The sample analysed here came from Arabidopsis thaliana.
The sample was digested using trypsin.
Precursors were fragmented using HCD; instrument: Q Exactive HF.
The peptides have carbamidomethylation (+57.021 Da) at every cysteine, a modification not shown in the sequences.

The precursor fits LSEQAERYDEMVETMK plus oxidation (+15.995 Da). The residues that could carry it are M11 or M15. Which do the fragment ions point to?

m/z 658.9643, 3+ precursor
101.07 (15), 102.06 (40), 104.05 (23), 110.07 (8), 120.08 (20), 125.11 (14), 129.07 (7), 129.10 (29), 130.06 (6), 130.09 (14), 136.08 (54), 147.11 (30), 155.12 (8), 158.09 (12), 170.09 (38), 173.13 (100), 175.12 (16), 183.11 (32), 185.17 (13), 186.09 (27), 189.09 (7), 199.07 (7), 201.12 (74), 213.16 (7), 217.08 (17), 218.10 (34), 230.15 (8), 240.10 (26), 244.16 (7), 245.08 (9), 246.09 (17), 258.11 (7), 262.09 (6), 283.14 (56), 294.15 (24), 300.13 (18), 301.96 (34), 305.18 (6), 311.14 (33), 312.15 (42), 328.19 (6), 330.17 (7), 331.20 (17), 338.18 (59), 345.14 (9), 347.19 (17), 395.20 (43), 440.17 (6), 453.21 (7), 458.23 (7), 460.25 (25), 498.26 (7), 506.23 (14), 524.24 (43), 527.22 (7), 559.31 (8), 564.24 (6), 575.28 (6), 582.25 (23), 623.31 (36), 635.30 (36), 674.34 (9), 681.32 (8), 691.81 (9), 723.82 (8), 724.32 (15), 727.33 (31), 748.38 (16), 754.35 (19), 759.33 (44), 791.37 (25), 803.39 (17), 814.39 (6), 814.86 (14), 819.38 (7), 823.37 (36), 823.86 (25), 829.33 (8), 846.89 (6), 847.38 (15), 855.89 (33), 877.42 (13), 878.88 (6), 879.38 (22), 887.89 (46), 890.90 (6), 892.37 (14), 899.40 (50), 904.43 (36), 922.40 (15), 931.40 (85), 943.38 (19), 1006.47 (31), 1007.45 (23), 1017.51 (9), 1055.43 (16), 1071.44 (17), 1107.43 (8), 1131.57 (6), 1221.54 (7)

The signal assigned to y3 at 395.20, y4 at 524.24 and y5 at 623.31 is compatible with M15 and not with M11. M15 bears the modification, and the peptide is LSEQAERYDEMVETM[+15.9949]K.

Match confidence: 99%
Annotation: {"147.11": "y1", "294.15": "y2", "395.20": "y3", "524.24": "y4", "623.31": "y5", "312.15": "y5^2", "754.35": "y6", "723.82": "y11^2", "759.33": "y12^2", "823.37": "y13^2", "887.89": "y14^2", "931.40": "y15^2", "201.12": "b2", "330.17": "b3", "458.23": "b4", "1221.54": "b10", "129.10": "y1-H2O", "130.09": "y1-NH3", "230.15": "y2-CH4SO", "331.20": "y3-CH4SO", "506.23": "y4-H2O", "559.31": "y5-CH4SO", "691.81": "y11-CH4SO^2", "727.33": "y12-CH4SO^2", "791.37": "y13-CH4SO^2", "814.86": "y13-NH3^2", "855.89": "y14-CH4SO^2", "878.88": "y14-H2O^2", "879.38": "y14-NH3^2", "899.40": "y15-CH4SO^2", "922.40": "y15-H2O^2", "183.11": "b2-H2O", "173.13": "a2", "189.09": "int SE-CO", "199.07": "int SE-H2O", "217.08": "int SE", "240.10": "int EQ-H2O", "245.08": "int DE", "258.11": "int EQ", "345.14": "int SEQ", "564.24": "int ERYD", "101.07": "imm. Q", "102.06": "imm. E", "104.05": "imm. M", "136.08": "imm. Y"}
Probable co-eluting peptide: YFEEISQDTGK/2 at m/z 658.81, with y3 305.18, b2 311.14, y6 635.30, y7 748.38, y9 1006.47